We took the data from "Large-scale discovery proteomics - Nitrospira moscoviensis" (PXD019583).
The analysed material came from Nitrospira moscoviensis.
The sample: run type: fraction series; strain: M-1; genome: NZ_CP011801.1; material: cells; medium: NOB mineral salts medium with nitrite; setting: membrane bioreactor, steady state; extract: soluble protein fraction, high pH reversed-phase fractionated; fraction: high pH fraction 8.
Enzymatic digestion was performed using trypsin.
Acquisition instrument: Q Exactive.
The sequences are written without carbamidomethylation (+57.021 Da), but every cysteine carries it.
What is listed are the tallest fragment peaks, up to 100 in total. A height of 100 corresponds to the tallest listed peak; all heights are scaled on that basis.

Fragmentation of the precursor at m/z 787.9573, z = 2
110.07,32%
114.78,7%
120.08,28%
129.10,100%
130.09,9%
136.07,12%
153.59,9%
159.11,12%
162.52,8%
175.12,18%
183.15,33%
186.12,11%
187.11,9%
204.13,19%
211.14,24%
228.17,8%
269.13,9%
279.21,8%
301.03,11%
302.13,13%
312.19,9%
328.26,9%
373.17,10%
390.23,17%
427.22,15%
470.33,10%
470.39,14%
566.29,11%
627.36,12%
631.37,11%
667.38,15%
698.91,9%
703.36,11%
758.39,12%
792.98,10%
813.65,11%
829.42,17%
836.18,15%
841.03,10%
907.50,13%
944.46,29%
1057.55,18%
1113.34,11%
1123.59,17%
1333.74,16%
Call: KLPLTDYLAAVSVGK
Match probability: 0.90
Modified residues: none | Molecular formula: C73H123N17O21 | Calculated mass: 1573.9079 Da | Mass error: -5.0 ppm | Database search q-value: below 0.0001 | Protein match: Ribonuclease PH (rph, A0A0K2GCU8) | Species: Nitrospira moscoviensis | Order not fixed by the main ion series: K1-L2, P3-L4, T5-L8, A9-V11, S12-V13, G14-K15
Peak labels: 129.10 = y1-H2O+ | 130.09 = y1-NH3+ | 136.07 = imm. Y | 186.12 = y2-H2O+ | 187.11 = y2-NH3+ | 204.13 = y2+ | 390.23 = y4+ | 631.37 = y7+ | 667.38 = y13++ | 1123.59 = y11+ | 1333.74 = y13+